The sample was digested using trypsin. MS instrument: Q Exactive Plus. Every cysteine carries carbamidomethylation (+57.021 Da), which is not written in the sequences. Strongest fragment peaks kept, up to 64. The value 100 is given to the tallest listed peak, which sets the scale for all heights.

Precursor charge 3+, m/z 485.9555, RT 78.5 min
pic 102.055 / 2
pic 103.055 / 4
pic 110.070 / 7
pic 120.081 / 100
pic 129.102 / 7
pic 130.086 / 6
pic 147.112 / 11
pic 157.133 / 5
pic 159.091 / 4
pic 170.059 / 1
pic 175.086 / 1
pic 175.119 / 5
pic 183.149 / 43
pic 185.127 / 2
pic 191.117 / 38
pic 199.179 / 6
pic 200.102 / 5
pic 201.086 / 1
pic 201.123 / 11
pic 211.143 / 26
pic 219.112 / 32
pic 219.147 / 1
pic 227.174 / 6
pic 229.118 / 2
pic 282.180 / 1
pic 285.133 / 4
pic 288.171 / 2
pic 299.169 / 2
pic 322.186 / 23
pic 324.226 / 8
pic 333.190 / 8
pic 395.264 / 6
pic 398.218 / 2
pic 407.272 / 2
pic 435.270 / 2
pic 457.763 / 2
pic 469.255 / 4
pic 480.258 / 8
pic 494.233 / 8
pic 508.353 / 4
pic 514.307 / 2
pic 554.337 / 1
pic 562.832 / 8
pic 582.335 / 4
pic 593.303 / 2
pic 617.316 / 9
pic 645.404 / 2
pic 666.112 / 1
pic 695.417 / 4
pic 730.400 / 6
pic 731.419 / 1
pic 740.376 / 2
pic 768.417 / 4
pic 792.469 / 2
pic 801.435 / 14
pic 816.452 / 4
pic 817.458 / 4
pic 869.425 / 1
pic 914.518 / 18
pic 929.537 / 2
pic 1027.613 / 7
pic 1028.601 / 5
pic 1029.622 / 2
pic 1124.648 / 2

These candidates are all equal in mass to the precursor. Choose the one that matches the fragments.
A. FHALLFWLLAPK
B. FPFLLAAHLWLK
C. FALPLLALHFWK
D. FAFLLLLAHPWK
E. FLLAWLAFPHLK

Selected: C, FALPLLALHFWK. The b and y ions that match come to 4 for A, 1 for B, 12 for C, 3 for D and 1 for E.

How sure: 99%
Labelled peaks:
imm(F)	120.081
internal-LP-CO	183.149
a2	191.117
b2	219.112
internal-LP	211.143
internal-ALH	322.186
y7	914.518
y6	801.435
y1	147.112
y4	617.316
internal-LPL	324.226
y9²⁺	562.832
y3	480.258
y2	333.190
imm(H)	110.070
y1-H2O	129.102
y5	730.400
internal-LL-CO	199.179
y1-NH3	130.086
internal-LL	227.174
internal-ALPL	395.264
internal-AL-CO	157.133
internal-HF	285.133
imm(W)	159.091
internal-ALHF	469.255
internal-PLLALH	645.404
internal-LHF	398.218
internal-AL	185.127
internal-LALH	435.270
y8²⁺	514.307
y7²⁺	457.763
y9	1124.648
internal-ALP	282.180